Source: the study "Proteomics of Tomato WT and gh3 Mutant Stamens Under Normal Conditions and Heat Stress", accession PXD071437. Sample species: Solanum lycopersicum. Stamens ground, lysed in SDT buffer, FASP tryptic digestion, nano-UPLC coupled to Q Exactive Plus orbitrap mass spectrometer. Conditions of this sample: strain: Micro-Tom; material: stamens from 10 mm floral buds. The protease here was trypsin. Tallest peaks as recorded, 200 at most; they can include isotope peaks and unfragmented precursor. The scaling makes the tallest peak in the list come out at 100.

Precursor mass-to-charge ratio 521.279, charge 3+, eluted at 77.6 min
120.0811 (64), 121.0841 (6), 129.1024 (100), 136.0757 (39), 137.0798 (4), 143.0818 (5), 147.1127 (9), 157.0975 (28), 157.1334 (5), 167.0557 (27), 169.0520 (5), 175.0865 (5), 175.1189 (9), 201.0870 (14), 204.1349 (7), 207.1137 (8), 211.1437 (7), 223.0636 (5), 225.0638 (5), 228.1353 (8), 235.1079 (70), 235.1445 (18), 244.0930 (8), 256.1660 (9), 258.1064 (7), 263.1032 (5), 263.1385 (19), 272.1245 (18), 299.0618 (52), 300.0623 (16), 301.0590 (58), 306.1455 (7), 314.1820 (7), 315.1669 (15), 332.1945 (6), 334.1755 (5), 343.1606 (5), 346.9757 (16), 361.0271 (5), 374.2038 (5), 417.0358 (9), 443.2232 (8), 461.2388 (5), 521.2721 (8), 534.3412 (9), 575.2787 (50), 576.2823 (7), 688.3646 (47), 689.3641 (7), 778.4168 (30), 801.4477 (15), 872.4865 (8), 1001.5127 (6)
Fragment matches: 147.11 [y1 +K], 204.13 [y2 +G], 332.19 [y3 +Q], 461.24 [y4 +E], 575.28 [y5 +N], 688.36 [y6 +L], 801.45 [y7 +L], 872.49 [y8 +A], 157.10 [b2 +GV], 256.17 [b3 +V], 314.18 [y3-H2O], 315.17 [y3-NH3], 443.22 [y4-H2O], 129.10 [a2], 143.08 [internal-AA], 201.09 [internal-AE], 207.11 [internal-YA-CO], 228.14 [internal-LN], 235.11 [internal-YA], 235.14 [internal-VY-CO], 244.09 [internal-NE], 263.14 [internal-VY], 272.12 [internal-AAE], 306.15 [internal-YAA], 334.18 [internal-VYA], 343.16 [internal-AAEA], 136.08 [immonium Y], 137.08 [immonium Y iso1], 576.28 [y5 iso1], 689.36 [y6 iso1]
Call: GVVYAAEALLNEQGK (0.99)
Mods: none
Share of listed intensity explained: 60%
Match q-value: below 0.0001